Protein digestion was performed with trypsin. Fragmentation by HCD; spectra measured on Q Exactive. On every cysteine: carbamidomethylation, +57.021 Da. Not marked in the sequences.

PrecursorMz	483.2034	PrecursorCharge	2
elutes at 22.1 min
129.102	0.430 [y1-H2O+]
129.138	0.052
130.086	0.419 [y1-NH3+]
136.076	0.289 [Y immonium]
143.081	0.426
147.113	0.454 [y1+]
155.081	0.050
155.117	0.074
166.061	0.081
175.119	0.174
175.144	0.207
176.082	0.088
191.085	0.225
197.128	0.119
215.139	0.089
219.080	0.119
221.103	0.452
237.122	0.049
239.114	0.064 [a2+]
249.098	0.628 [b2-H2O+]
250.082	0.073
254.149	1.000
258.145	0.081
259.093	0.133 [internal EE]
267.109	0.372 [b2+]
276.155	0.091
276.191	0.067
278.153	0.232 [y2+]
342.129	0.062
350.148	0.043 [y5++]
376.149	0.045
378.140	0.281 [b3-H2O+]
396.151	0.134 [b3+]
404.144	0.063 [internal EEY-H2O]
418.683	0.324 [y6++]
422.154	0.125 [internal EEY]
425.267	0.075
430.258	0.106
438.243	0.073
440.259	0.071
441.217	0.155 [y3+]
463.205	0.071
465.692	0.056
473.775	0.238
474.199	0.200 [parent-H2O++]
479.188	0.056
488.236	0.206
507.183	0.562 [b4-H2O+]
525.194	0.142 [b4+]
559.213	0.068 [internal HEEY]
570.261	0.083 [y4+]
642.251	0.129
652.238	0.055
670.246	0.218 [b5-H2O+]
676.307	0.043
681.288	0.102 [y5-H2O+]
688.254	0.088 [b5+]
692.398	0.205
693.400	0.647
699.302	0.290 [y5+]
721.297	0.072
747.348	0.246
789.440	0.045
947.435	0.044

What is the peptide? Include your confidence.
EHEEYMK 99%